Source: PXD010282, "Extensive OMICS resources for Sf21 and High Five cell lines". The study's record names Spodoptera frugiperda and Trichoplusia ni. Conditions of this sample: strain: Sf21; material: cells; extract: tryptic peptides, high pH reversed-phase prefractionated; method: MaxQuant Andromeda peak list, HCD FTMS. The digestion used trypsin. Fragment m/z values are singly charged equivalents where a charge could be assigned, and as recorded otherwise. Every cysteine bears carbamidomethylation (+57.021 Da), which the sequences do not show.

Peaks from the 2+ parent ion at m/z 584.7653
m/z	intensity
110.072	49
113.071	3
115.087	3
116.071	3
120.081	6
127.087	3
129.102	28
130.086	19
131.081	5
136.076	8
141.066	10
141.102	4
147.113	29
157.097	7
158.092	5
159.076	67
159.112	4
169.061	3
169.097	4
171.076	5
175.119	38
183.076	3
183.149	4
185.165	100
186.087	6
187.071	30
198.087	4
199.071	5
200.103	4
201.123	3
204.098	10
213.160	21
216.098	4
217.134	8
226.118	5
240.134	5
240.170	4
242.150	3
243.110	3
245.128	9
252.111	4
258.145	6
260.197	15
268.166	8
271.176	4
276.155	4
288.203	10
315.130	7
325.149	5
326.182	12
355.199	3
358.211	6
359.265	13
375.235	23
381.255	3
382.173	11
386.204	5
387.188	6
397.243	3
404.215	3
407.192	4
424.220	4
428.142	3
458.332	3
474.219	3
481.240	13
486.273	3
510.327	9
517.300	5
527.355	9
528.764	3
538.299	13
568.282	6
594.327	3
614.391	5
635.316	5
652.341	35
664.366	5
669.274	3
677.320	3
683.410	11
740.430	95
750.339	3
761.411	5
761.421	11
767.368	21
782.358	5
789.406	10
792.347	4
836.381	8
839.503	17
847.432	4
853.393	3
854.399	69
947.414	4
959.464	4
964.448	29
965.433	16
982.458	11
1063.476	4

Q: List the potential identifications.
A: DAQSDNYSLR
Confidence: confident

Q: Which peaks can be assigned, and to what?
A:
Y immonium	136.076
y1-NH3	158.092
a2	159.076
b2-H2O	169.061
y1	175.119
b2	187.071
y2-NH3	271.176
y2	288.203
b3	315.130
y3-NH3	358.211
y3	375.235
y4	538.299
y5-NH3	635.316
y5	652.341
y6-NH3	750.339
y6	767.368
y7	854.399
y8-H2O	964.448
y8-NH3	965.433
y8	982.458

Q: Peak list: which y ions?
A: y1, y2, y3, y4, y5, y6, y7 and y8.